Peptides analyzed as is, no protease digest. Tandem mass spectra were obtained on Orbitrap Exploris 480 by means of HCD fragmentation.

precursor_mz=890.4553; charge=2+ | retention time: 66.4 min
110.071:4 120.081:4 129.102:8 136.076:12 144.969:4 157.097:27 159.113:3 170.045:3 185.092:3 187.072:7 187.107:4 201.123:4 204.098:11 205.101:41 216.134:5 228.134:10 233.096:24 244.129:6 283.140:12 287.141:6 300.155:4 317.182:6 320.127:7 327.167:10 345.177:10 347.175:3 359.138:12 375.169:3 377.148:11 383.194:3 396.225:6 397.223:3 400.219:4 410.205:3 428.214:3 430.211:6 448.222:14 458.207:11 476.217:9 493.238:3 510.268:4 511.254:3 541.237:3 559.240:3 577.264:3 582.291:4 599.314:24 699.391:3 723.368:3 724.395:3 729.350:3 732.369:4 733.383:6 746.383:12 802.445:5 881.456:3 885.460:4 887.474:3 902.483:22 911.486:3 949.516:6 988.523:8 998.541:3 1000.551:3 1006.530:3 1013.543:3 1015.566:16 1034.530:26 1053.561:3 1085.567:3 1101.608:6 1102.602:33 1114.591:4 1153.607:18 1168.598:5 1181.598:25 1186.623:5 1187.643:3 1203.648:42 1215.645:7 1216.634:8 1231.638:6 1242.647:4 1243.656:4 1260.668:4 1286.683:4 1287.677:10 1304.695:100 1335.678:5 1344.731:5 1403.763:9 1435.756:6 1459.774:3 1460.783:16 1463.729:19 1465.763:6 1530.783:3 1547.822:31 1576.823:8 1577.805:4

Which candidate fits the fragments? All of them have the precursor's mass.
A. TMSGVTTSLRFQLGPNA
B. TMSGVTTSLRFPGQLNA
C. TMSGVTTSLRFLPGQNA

Candidate B. b and y ions matched: 19 for A, 23 for B and 19 for C.

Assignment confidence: 99%
Peaks accounted for:
204.098: y2
317.182: y3
599.314: y6
746.383: y7
902.483: y8
1015.566: y9
1102.602: y10
1203.648: y11
1304.695: y12
1403.763: y13
1460.783: y14
1547.822: y15
233.096: b2
320.127: b3
377.148: b4
476.217: b5
577.264: b6
1034.530: b10
1181.598: b11
1335.678: b13
1463.729: b14
732.369: b14(2+)
1576.823: b15
187.072: y2-NH3
300.155: y3-NH3
428.214: y4-NH3
582.291: y6-NH3
729.350: y7-NH3
885.460: y8-NH3
998.541: y9-NH3
1085.567: y10-NH3
1186.623: y11-NH3
1286.683: y12-H2O
1287.677: y12-NH3
1530.783: y15-NH3
359.138: b4-H2O
458.207: b5-H2O
723.368: b14-H2O(2+)
205.101: a2
448.222: a5
1006.530: a10
1153.607: a11
881.456: prec-H2O(2+)
129.102: int. GV-CO
157.097: int. GV
201.123: int. VT
228.134: int. LN
244.129: int. SGV
283.140: int. PGQ
345.177: int. SGVT
375.169: int. MSGV
396.225: int. PGQL
430.211: int. FPGQ
510.268: int. PGQLN
120.081: imm(F)